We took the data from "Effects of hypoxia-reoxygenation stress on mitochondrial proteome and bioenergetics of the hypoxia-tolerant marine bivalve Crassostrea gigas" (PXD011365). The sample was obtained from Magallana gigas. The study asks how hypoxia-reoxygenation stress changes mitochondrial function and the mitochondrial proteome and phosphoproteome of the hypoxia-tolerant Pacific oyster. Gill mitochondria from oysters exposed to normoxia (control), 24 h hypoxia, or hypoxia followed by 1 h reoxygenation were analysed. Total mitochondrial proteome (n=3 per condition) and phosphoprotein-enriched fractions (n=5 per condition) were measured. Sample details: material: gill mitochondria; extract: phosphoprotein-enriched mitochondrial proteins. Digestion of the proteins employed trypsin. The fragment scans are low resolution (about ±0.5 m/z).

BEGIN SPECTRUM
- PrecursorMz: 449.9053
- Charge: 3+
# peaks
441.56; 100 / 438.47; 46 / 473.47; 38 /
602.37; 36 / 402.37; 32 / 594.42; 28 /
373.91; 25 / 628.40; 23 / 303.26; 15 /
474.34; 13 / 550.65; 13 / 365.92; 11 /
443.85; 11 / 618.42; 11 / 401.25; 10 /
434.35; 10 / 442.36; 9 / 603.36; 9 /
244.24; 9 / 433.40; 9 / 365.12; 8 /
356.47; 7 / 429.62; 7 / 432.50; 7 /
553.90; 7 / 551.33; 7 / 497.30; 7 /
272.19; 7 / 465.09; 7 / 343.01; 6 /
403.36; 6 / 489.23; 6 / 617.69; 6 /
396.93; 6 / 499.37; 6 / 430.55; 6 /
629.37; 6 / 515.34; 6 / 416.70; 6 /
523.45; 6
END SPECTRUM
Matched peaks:
mz,ion
303.26,y2+ +QR
402.37,y3+ +V
473.47,y4+ +A
602.37,y5+ +E
365.92,y6++ +Q
553.90,y9++ +NDF
356.47,b3+ +LKN
618.42,b5+ +DF
373.91,b6++ +Q
438.47,b7++ +E
523.45,b9++ +AV
403.36,y3+ M+1
474.34,y4+ M+1
603.36,y5+ M+1
Peptide candidates:
  LKNDFQEAVQR - 0.99
Mods: none; Theoretical neutral mass: 1346.6943 Da; Precursor error: -0.1 ppm; Bonds covered: 7 of 10; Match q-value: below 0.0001; Measured neutral mass: 1346.694 Da